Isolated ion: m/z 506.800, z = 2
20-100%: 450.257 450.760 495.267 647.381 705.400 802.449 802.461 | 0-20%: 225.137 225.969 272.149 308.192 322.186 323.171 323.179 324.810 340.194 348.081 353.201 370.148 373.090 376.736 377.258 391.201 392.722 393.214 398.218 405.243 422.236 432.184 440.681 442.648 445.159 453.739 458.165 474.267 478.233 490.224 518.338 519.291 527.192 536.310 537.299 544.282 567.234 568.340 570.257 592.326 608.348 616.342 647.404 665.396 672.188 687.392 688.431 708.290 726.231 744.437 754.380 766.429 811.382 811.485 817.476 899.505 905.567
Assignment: IPPPLPNKH
Reliability: 99%
PTMs: none
Chemical formula: C48H77N13O11
Monoisotopic mass: 1011.5866 Da
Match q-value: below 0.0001
Observed mass: 1011.585 Da
Residues the ladder does not order: N7-H9
Fragment ions:
398.218 y3
495.267 y4
608.348 y5
705.400 y6
353.201 y6(2+)
802.461 y7
899.505 y8
450.257 y8(2+)
308.192 b3
405.243 b4
518.338 b5
478.233 y4-NH3
393.214 y7-NH3(2+)
340.194 internal-PNK
422.236 internal-PLPN
519.291 internal-PPLPN
616.342 internal-PPPLPN
647.381 internal-PPLPNK
450.760 y8(2+) isotope

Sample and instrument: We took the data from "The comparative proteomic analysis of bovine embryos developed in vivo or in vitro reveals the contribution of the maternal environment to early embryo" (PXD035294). Organism: Bos taurus. Sample conditions: material: pool of 4 embryos; time: 4-6 cell stage. The sample was digested using trypsin. Instrument = timsTOF.